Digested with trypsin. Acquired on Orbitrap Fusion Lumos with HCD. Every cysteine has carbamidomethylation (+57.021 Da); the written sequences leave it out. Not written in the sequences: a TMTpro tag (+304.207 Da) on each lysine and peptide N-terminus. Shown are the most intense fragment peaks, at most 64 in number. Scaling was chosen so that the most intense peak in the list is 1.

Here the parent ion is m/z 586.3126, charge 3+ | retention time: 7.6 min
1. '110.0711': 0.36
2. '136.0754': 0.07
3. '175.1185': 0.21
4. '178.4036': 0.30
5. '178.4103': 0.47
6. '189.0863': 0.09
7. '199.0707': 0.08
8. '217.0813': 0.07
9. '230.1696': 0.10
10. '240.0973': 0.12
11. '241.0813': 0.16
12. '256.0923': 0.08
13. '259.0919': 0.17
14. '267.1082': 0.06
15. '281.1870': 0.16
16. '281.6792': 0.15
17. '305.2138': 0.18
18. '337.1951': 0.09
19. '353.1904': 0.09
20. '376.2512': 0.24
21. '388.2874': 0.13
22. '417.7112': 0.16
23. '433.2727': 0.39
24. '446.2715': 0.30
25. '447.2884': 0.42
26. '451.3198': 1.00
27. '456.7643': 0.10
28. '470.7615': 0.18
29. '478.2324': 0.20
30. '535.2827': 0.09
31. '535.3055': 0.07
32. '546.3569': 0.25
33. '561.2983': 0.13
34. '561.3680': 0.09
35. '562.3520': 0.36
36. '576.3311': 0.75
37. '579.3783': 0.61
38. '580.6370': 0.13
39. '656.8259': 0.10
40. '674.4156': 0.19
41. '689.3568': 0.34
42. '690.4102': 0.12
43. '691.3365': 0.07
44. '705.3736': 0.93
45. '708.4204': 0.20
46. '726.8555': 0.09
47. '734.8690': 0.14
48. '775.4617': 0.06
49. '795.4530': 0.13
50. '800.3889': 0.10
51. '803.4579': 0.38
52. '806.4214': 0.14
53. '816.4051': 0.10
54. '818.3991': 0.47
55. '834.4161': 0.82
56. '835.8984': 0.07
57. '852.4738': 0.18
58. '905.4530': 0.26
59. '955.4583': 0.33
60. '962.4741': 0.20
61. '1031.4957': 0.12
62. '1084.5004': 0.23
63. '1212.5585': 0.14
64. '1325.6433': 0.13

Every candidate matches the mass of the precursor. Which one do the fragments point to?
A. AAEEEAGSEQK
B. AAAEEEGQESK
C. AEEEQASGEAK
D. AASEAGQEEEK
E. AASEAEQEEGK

Option A: AAEEEAGSEQK.

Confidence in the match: 99%
Ion assignments: {"451.32": "y1 +K", "579.38": "y2 +Q", "708.42": "y3 +E", "795.45": "y4 +S", "852.47": "y5 +G", "691.34": "y10^2+", "376.25": "b1 +A", "447.29": "b2 +A", "576.33": "b3 +E", "705.37": "b4 +E", "834.42": "b5 +E", "905.45": "b6 +A", "962.47": "b7 +G", "561.37": "y2-H2O", "562.35": "y2-NH3", "281.68": "y2-NH3^2+", "690.41": "y3-H2O", "816.41": "b5-H2O", "1031.50": "b8-H2O", "806.42": "a5", "580.64": "parent-NH3^3+", "189.09": "SE-CO internal", "199.07": "SE-H2O internal", "217.08": "SE internal", "241.08": "EE-H2O internal", "259.09": "EE internal", "305.21": "cleaved tag"}